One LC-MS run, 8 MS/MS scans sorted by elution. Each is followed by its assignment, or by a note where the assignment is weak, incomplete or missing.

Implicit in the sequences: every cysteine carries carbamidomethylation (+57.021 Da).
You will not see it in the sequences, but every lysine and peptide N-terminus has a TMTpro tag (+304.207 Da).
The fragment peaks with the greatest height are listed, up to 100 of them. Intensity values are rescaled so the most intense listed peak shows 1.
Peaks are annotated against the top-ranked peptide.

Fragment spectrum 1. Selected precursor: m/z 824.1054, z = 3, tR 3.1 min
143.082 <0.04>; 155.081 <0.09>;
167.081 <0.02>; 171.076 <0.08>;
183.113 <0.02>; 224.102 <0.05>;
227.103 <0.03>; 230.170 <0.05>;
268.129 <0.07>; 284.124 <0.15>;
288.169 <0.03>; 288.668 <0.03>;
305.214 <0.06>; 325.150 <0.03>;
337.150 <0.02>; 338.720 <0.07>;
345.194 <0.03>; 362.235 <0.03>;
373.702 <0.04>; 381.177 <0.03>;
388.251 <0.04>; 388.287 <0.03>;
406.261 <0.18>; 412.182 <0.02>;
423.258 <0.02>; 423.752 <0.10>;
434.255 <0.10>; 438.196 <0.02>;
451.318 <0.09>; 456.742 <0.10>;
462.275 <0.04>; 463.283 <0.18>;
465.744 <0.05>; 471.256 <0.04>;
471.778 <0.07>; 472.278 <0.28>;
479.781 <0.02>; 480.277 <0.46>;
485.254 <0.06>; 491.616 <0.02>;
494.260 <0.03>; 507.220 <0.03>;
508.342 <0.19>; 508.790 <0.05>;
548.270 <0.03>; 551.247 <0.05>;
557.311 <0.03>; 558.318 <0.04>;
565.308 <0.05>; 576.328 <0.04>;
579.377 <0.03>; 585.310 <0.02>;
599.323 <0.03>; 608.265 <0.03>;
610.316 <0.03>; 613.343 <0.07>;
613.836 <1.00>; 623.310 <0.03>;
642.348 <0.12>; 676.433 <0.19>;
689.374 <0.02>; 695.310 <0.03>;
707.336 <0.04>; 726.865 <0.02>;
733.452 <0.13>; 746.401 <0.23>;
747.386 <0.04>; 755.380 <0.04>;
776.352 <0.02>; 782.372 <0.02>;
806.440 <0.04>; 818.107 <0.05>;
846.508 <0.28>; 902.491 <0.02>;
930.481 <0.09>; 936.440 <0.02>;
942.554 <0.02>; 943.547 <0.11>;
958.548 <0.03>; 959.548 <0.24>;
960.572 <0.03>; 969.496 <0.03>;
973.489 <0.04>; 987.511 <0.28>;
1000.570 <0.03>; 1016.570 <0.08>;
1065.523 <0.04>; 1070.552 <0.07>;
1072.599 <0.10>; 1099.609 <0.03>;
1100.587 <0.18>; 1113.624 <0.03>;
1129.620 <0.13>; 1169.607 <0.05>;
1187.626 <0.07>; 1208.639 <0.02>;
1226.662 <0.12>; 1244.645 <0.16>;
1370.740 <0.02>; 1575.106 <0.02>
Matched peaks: 451.318 is y(1), 508.342 is y(2), 579.377 is y(3), 676.433 is y(4), 338.720 is y(4)^2, 733.452 is y(5), 846.508 is y(6), 423.752 is y(6)^2, 959.548 is y(7), 480.277 is y(7)^2, 1016.570 is y(8), 508.790 is y(8)^2, 1129.620 is y(9), 565.308 is y(9)^2, 1226.662 is y(10), 613.836 is y(10)^2, 642.348 is y(11)^2, 1370.740 is y(12), 406.261 is b(1), 463.283 is b(2), 576.328 is b(3), 689.374 is b(4), 746.401 is b(5), 930.481 is b(7), 987.511 is b(8), 1100.587 is b(9), 1187.626 is b(10), 1244.645 is b(11), 558.318 is b(3)-H2O, 969.496 is b(8)-H2O, 1169.607 is b(10)-H2O, 902.491 is a(7), 1072.599 is a(9), 818.107 is precursor-H2O^3, 143.082 is int. GP(ox)-CO, 155.081 is int. GP, 171.076 is int. GP(ox), 227.103 is int. P(ox)P(ox), 268.129 is int. P(ox)GP, 284.124 is int. GP(ox)P(ox), 325.150 is int. GPP(ox)G, 381.177 is int. P(ox)P(ox)GP, 412.182 is int. P(ox)GPSG, 551.247 is int. PP(ox)GP(ox)P(ox)G, 305.214 is tag ion
Rank 1: TGP(ox)P(ox)GPSGISGPP(ox)GP(ox)P(ox)GPAGK, probability 0.70

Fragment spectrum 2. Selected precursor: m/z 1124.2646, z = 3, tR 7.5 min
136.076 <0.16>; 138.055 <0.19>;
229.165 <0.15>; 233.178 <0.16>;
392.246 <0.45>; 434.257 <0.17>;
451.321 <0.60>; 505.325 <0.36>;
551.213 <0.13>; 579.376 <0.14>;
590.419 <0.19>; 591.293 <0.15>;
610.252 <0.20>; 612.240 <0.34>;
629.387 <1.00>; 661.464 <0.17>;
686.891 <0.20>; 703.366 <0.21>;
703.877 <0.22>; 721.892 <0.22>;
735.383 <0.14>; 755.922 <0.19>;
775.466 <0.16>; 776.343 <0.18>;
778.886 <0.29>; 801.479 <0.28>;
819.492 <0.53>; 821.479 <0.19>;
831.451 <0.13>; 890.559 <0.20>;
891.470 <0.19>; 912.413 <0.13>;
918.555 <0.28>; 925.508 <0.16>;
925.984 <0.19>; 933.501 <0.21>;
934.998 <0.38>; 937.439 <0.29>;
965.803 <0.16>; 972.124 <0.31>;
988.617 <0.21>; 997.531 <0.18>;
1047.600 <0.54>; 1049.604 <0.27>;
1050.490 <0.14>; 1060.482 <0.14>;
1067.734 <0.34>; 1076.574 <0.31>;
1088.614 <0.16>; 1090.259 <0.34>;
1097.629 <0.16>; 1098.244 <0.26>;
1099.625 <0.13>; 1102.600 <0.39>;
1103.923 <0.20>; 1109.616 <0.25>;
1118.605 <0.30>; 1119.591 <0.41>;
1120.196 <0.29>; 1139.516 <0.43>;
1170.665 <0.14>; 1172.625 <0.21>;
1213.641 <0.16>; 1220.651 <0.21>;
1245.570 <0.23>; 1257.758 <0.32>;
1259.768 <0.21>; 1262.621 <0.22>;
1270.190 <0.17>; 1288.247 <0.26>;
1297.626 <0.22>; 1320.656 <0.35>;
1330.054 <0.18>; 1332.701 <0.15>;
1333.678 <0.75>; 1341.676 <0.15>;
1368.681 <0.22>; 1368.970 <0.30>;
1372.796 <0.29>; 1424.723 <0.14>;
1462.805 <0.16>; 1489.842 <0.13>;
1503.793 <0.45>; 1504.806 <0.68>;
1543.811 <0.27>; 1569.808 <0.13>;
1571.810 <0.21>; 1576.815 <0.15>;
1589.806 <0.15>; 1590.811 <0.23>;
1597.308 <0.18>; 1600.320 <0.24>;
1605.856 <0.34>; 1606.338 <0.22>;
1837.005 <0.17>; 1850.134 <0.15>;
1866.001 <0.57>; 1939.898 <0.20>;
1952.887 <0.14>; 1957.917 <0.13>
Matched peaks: 451.321 is y(1), 661.464 is y(3), 890.559 is y(5), 1257.758 is y(8), 629.387 is y(8)^2, 1372.796 is y(9), 686.891 is y(9)^2, 1866.001 is y(13), 933.501 is y(13)^2, 1332.701 is y(21)^2, 392.246 is b(1), 505.325 is b(2), 819.492 is b(5), 918.555 is b(6), 1047.600 is b(7), 1333.678 is b(10), 1503.793 is b(12), 801.479 is b(5)-H2O, 590.419 is a(3), 1504.806 is b(12) M+1
Rank 1: SLLSNVEGDNAVPMQHN(deam)NRPTQPLK as its M+2 isotope, probability 0.65

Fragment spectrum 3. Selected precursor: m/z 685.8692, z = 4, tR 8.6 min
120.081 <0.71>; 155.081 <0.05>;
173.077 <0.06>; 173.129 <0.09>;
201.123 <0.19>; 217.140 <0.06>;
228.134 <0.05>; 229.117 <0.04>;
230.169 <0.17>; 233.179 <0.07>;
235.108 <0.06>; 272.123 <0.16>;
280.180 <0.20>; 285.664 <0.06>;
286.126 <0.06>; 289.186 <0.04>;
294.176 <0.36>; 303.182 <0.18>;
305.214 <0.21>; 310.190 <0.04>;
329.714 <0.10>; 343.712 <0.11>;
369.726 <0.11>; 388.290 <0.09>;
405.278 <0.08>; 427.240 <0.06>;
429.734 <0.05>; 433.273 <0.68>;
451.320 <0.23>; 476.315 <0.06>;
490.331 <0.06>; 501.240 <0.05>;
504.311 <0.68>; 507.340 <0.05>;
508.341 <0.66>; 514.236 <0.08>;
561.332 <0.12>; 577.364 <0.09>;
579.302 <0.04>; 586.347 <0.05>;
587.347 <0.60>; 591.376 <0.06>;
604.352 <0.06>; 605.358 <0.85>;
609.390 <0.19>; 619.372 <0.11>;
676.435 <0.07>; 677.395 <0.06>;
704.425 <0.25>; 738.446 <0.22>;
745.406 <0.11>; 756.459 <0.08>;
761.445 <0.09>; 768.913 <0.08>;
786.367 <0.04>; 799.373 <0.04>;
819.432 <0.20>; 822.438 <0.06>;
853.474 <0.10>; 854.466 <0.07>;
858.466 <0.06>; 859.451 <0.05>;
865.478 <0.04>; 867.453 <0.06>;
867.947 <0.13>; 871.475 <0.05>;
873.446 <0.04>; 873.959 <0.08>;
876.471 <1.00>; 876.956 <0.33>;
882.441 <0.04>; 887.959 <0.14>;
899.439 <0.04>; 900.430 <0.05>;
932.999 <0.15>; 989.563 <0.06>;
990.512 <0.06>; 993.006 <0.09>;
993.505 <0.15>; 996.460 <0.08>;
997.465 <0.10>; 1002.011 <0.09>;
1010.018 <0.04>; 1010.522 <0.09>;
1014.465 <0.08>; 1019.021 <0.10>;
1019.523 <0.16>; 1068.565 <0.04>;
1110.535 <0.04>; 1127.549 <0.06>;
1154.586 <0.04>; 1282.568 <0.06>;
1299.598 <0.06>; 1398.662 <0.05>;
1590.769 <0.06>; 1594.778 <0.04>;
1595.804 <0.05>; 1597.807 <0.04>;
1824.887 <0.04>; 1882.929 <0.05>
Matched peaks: no ion series assigned
Rank 1: no peptide assigned

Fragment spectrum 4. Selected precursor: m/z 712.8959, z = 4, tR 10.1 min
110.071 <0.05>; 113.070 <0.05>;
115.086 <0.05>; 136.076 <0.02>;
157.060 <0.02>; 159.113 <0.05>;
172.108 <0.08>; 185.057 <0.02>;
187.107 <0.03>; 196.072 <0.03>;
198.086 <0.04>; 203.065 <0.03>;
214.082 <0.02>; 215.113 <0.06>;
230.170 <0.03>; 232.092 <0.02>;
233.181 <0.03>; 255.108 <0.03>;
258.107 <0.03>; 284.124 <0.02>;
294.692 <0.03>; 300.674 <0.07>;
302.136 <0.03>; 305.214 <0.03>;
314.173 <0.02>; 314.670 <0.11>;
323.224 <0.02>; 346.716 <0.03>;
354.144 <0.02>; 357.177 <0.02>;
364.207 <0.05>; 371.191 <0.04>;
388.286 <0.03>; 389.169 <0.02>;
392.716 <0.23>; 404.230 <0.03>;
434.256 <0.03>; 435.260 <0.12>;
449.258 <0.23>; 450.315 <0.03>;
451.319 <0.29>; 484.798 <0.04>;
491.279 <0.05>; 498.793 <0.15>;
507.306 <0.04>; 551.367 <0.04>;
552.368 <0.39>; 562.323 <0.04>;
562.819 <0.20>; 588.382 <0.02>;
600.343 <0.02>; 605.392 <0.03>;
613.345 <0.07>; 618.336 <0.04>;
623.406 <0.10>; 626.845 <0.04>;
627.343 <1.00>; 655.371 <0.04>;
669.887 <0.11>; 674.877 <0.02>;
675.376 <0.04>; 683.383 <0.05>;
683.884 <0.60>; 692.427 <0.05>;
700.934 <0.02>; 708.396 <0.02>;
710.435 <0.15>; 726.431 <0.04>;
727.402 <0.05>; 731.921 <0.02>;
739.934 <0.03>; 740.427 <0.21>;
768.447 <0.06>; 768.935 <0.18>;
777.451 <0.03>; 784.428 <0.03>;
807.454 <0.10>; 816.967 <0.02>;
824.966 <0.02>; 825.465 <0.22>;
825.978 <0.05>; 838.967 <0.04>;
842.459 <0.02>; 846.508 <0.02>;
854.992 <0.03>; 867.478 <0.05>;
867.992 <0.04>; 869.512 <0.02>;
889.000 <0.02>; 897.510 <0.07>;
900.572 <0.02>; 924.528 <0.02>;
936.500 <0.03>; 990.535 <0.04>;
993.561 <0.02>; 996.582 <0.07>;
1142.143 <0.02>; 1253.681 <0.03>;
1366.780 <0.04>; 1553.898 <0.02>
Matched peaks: 451.319 is y(1), 552.368 is y(2), 623.406 is y(3), 710.435 is y(4), 825.465 is y(5), 924.528 is y(6), 618.336 is y(15)^3, 434.256 is b(1), 491.279 is b(2), 314.670 is b(3)^2, 727.402 is b(4), 364.207 is b(4)^2, 784.428 is b(5), 392.716 is b(5)^2, 897.510 is b(6), 449.258 is b(6)^2, 996.582 is b(7), 498.793 is b(7)^2, 562.819 is b(8)^2, 1253.681 is b(9), 627.343 is b(9)^2, 1366.780 is b(10), 683.884 is b(10)^2, 740.427 is b(11)^2, 768.935 is b(12)^2, 613.345 is b(15)^3, 675.376 is b(17)^3, 605.392 is y(3)-H2O, 692.427 is y(4)-H2O, 346.716 is y(4)-H2O^2, 807.454 is y(5)-H2O, 404.230 is y(5)-H2O^2, 993.561 is y(7)-H2O, 674.877 is b(10)-H2O^2, 731.921 is b(11)-NH3^2, 838.967 is b(13)-NH3^2, 867.478 is b(14)-NH3^2, 600.343 is a(3), 869.512 is a(6), 708.396 is precursor-H2O^4, 159.113 is int. SV-CO, 185.057 is int. DS-H2O, 187.107 is int. SV, 203.065 is int. DS, 214.082 is int. GSS-H2O, 215.113 is int. GR(cit), 232.092 is int. GSS, 258.107 is int. QE, 284.124 is int. SVD-H2O, 302.136 is int. SVD, 357.177 is int. VQE, 371.191 is int. QEL, 389.169 is int. SSVD, 110.071 is imm(H), 305.214 is tag ion
Rank 1: EGHVGLVQELLGR(cit)GSSVDSATK, probability 0.90
Modifications: citrullination on R13 | Precursor mass error: -1.5 ppm | Stretches of unproven order: R13-S15

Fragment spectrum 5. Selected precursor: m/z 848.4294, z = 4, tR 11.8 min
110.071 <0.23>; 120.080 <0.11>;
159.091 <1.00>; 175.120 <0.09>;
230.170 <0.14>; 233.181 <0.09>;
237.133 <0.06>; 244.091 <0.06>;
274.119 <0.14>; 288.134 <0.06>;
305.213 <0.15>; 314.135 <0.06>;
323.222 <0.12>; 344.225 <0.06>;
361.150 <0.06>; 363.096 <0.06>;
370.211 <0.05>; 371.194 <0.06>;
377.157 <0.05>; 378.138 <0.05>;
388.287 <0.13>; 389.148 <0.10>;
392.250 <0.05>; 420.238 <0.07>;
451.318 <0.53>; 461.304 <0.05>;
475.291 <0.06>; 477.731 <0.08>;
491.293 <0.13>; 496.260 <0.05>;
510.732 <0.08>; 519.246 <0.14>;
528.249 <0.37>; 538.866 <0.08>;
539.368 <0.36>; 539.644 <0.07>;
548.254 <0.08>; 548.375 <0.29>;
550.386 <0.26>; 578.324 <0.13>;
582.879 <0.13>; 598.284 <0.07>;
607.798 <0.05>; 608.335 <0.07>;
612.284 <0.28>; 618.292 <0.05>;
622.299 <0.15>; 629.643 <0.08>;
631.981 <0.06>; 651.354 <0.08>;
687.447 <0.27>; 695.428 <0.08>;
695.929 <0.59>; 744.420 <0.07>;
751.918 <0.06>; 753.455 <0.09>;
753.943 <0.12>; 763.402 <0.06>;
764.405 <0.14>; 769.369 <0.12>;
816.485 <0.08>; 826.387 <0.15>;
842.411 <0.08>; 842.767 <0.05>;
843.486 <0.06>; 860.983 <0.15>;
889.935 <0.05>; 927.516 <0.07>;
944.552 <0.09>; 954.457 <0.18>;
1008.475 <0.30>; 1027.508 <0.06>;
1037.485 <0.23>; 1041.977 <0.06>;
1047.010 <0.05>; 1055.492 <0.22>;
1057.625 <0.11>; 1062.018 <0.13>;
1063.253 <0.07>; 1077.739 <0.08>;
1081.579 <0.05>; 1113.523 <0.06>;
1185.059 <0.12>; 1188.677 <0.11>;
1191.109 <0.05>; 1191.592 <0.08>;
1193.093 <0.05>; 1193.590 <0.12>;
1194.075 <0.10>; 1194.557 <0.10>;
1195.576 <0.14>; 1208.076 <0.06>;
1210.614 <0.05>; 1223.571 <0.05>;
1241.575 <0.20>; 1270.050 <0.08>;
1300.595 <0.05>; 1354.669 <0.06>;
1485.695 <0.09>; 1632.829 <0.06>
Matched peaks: 451.318 is y(1), 548.375 is y(2), 1077.739 is y(4), 539.368 is y(4)^2, 582.879 is y(5)^2, 695.929 is y(7)^2, 753.455 is y(8)^2, 860.983 is y(10)^2, 491.293 is b(1), 578.324 is b(2), 764.405 is b(3), 1008.475 is b(5), 1194.557 is b(6), 314.135 is int. PES, 363.096 is int. SDC, 389.148 is int. DWS, 843.486 is int. PESPK, 159.091 is imm(W), 305.213 is tag ion
Rank 1: WSWEDWSDCLSQDPESPKPK as its M+1 isotope, probability 0.99
Modifications: only the fixed ones | Stretches of unproven order: E4-D5, S7-L10, S11-Q12, P14-E15, P17-K18

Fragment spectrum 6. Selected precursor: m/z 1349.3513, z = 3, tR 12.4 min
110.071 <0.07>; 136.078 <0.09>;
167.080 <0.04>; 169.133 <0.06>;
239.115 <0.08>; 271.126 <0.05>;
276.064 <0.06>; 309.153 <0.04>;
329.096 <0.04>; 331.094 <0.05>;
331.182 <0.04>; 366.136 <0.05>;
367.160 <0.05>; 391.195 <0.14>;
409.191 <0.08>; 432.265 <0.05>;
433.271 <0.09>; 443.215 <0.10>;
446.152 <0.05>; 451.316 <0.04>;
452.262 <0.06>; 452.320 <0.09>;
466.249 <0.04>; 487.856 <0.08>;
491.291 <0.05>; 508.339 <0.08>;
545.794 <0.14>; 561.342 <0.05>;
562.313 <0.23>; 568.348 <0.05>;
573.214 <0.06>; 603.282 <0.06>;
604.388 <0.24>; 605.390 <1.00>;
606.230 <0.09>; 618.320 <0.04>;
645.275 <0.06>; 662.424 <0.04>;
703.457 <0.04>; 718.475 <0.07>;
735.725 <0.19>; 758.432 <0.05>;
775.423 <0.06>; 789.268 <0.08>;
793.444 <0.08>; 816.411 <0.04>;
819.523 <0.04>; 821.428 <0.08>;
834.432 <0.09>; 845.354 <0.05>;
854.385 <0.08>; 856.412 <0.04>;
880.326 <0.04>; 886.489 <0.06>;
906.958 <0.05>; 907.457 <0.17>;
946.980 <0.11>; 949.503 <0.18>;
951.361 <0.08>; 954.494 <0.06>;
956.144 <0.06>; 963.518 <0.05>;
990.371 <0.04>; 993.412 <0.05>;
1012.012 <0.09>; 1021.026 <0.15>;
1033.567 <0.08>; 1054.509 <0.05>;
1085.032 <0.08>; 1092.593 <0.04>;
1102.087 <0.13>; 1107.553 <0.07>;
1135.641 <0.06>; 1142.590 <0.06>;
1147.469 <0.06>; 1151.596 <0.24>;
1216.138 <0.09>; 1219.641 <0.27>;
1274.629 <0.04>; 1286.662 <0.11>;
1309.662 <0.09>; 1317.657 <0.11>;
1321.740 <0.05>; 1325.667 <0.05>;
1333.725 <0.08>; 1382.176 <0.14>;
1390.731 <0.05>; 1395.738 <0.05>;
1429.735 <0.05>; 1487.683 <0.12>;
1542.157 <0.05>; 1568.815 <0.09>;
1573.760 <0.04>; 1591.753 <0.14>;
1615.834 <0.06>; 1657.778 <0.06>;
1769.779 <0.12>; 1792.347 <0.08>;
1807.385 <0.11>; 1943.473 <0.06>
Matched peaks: 451.316 is y(1), 508.339 is y(2), 605.390 is y(3), 718.475 is y(4), 819.523 is y(5), 1429.735 is y(10), 433.271 is b(1), 562.313 is b(2), 758.432 is b(4), 886.489 is b(5), 1033.567 is b(6), 1219.641 is b(8), 906.958 is b(14)^2, 963.518 is b(15)^2, 1151.596 is b(18)^2, 954.494 is b(15)-H2O^2, 1012.012 is b(16)-NH3^2, 1142.590 is b(18)-H2O^2, 391.195 is int. INY, 110.071 is imm(H), 136.078 is imm(Y), 907.457 is b(14)^2 M+1
Rank 1: QEPVQFGEIGGHTQINYVQWYECGTTIPGK as its M+1 isotope, probability 0.98
Modifications: only the fixed ones | Stretches of unproven order: P3-V4, G7-E8, I9-Q14, N16-V18, Q19-W20, Y21-T25

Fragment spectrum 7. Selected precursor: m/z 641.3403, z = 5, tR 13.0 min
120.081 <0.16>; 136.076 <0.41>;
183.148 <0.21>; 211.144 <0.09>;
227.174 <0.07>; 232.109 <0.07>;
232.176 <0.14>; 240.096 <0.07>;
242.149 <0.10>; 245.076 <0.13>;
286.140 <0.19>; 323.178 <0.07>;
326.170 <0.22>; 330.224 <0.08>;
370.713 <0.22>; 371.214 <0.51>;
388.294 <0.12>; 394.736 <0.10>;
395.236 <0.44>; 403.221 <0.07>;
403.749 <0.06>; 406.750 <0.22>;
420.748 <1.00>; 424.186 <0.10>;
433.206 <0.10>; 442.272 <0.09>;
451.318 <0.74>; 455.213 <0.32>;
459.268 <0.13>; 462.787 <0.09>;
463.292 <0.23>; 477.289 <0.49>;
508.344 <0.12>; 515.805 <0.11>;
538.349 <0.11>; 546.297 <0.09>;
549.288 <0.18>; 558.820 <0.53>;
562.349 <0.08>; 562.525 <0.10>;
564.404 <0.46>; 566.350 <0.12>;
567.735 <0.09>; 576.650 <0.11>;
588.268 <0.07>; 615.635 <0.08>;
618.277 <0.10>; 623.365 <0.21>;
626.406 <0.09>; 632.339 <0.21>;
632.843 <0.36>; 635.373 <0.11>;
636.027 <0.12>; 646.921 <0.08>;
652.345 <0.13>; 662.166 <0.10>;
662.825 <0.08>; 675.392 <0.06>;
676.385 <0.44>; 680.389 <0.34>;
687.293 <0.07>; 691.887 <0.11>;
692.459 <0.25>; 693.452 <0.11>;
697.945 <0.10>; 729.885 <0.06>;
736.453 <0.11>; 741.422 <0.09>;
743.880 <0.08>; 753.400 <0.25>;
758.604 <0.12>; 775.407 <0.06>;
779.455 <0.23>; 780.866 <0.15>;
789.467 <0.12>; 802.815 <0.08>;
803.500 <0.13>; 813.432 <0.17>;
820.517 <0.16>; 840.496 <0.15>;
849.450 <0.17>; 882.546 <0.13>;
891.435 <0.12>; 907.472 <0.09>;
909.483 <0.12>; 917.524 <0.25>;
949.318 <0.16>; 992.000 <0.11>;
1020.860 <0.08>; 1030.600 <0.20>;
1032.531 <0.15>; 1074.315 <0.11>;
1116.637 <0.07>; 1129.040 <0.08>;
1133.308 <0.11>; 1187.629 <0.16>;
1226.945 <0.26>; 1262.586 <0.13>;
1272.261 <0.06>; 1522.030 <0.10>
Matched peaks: 451.318 is y(1), 564.404 is y(2), 692.459 is y(3), 820.517 is y(4), 743.880 is y(9)^2, 442.272 is b(1), 741.422 is b(4), 371.214 is b(4)^2, 840.496 is b(5), 420.748 is b(5)^2, 477.289 is b(6)^2, 1116.637 is b(7), 558.820 is b(7)^2, 632.339 is b(8)^2, 753.400 is b(10)^2, 803.500 is y(4)-NH3, 326.170 is int. PID, 424.186 is int. IYM(ox), 455.213 is int. EPID, 618.277 is int. PIDEY, 136.076 is imm(Y), 632.843 is b(8)^2 M+1
Rank 1: HGLEVIYM(ox)IEPIDEYCVQQLK as its M+1 isotope, probability 0.99
Modifications: oxidation on M8 | Stretches of unproven order: G2-E4, I9-E10, P11-I12, D13-V17

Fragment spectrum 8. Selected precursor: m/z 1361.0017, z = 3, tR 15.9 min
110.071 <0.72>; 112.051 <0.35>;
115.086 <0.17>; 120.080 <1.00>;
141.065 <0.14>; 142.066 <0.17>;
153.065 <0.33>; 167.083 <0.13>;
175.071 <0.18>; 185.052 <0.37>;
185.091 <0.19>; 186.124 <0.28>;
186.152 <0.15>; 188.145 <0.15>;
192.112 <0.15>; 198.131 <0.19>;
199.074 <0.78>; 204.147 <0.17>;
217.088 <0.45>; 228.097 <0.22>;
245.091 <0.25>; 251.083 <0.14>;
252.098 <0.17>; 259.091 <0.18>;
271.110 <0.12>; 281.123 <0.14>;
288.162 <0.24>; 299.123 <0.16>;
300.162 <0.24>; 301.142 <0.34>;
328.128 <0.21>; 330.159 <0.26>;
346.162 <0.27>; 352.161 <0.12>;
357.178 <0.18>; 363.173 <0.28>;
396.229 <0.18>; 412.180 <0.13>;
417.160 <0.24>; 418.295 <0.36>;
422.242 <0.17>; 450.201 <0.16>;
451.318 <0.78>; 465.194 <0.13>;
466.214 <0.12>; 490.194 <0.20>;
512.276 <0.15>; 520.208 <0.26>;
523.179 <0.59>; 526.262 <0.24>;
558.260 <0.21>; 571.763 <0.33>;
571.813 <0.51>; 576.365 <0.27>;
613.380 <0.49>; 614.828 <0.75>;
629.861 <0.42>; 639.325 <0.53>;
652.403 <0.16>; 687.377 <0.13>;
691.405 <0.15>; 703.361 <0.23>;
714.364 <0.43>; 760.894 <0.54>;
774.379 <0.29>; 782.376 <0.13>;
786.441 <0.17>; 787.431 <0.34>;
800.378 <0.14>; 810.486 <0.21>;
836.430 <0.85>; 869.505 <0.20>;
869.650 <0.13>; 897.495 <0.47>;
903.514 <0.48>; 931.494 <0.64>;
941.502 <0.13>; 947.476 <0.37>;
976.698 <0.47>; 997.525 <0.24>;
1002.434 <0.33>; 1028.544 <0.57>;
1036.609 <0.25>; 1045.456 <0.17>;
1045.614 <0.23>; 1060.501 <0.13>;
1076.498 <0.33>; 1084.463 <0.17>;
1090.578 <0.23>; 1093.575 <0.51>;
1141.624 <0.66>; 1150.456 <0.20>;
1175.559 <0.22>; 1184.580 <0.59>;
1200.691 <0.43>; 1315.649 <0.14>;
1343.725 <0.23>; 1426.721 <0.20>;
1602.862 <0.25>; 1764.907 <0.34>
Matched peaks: 451.318 is y(1), 786.441 is y(4), 997.525 is y(7), 1426.721 is y(12), 418.295 is b(1), 652.403 is b(3), 897.495 is b(6), 1028.544 is b(7), 1141.624 is b(8), 869.505 is a(6), 120.080 is imm(F)
Rank 1: LAYSSAMLSSAESSLDFSQSSSLLN(deam)GGSGPGGDYK as its M+1 isotope, probability 0.85
Modifications: deamidation on N25 | Stretches of unproven order: A2-Y3, S4-A6, S9-L23, L24-S28, G29-G31, G32-Y34

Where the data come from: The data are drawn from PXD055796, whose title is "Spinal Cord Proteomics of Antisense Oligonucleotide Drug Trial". The specimen is from Homo sapiens. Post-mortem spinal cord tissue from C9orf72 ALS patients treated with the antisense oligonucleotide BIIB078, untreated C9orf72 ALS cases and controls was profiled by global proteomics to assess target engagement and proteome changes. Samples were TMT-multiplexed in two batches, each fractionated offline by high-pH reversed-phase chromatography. Sample details: run type: fraction series; material: spinal cord tissue; extract: high-pH reversed-phase peptide fraction; fraction: 87. The protein sample was treated with trypsin for digestion. Mass spectrometer: Orbitrap Astral. Fragmentation method: HCD.